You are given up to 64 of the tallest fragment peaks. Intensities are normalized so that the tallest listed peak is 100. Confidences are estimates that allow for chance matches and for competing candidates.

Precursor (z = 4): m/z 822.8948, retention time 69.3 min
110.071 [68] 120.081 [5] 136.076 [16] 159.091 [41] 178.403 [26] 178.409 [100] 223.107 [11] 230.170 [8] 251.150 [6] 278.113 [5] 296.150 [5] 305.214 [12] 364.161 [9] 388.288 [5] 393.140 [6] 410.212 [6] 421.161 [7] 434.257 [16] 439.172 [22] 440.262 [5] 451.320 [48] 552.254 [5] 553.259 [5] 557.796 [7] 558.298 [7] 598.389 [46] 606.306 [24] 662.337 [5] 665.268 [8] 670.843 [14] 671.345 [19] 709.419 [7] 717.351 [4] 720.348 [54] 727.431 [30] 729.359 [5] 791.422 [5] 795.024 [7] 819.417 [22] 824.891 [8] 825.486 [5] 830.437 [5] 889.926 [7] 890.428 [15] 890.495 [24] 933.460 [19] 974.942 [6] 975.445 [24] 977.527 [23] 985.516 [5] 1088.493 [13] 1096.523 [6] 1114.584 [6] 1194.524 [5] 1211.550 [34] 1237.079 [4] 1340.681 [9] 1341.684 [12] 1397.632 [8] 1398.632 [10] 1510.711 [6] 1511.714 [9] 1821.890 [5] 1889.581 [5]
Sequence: (+304.21)-EGDNVNYDWIHWDPEHSYEFK(+304.21)
Match confidence: 0.99
Modifications: a TMTpro tag on the N-terminus and a TMTpro tag on K21; Formula: C139[13C]14H208N32[15N]4O45; Monoisotopic mass: 3287.5445 Da; Cleavages seen: 16 of 20; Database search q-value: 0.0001; From protein: 1,4-alpha-glucan-branching enzyme (GBE1, Q04446); Organism: Homo sapiens; Neutral mass: 3287.550 Da
Annotation: 110.07 (H immonium), 720.35 (b4), 451.32 (y1), 598.39 (y2), 159.09 (W immonium), 1211.55 (b8), 727.43 (y3), 606.31 (b3), 890.50 (y4), 977.53 (y5), 819.42 (b5), 439.17 (internal-HWD), 671.35 (y8 2+ isotope), 933.46 (b6), 136.08 (Y immonium), 434.26 (b1), 670.84 (y8 2+), 305.21 (whole tag), 1341.68 (y8 isotope), 1398.63 (b9 isotope), 1511.71 (b10 isotope), 1340.68 (y8), 364.16 (internal-PEH), 1397.63 (b9), 558.30 (y6 2+ isotope), 557.80 (y6 2+), 709.42 (y3-H2O), 889.93 (y11 2+), 393.14 (internal-NYD), 974.94 (b13 2+), 1096.52 (b7), 1114.58 (y6), 251.15 (internal-IH), 1510.71 (b10), 791.42 (a5), 662.34 (y8-NH3 2+), 552.25 (internal-DWIH), 1194.52 (b8-NH3), 278.11 (internal-NY), 120.08 (F immonium)

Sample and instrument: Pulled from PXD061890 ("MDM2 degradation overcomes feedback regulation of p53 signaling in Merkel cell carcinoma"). Material from Homo sapiens was analysed. The enzyme used for digestion was trypsin. The peptide ions were fragmented by HCD; the mass spectrometer was Orbitrap Fusion Lumos.